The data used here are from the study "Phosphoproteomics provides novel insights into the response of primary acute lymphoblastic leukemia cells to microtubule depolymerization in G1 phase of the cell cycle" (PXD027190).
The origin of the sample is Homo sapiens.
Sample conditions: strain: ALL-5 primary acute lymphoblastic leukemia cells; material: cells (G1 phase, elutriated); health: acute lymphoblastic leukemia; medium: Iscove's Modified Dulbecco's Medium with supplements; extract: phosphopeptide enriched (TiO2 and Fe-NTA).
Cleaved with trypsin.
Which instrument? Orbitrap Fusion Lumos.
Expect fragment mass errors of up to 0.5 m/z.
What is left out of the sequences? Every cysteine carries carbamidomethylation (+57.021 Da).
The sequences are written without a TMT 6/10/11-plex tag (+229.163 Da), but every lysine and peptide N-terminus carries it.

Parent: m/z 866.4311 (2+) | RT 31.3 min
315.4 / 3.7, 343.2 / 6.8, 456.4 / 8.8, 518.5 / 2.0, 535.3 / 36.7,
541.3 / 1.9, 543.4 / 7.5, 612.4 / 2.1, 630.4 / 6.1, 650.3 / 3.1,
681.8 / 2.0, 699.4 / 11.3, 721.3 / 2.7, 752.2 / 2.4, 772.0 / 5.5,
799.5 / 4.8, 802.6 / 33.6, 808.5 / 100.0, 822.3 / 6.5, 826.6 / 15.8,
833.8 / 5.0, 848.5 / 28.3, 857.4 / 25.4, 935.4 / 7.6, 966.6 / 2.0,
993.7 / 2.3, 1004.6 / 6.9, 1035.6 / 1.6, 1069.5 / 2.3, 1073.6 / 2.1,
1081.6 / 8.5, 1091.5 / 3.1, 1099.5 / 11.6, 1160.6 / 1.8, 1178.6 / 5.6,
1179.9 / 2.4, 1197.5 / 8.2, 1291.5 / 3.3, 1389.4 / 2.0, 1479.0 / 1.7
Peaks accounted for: 535.3 -> y4, 650.3 -> y5, 721.3 -> y6, 822.3 -> y7, 935.4 -> y8, 343.2 -> b1, 456.4 -> b2, 543.4 -> b3, 630.4 -> b4, 1197.5 -> b9, 1004.6 -> y9-H3PO4, 1091.5 -> y10-H3PO4, 1178.6 -> y11-H3PO4, 1291.5 -> y12-H3PO4, 612.4 -> b4-H2O, 699.4 -> b5-H3PO4, 1099.5 -> b9-H3PO4, 857.4 -> precursor-H2O^2
Top candidate: LLSSS[+79.9663]LTADCSLR, strong, 90%; alternatively LLSS[+79.9663]SLTADCSLR, very weak, 5%
The doubt is over which residue is modified.
Chemical formula: C66[13C]4H124N18[15N]O27PS; Theoretical neutral mass: 1730.8477 Da; Matched intensity: 41%; Bond coverage: 9 of 12; Source protein: N-alpha-acetyltransferase 30 (NAA30, Q147X3); Position in protein: 186-198; Protein's organism: Homo sapiens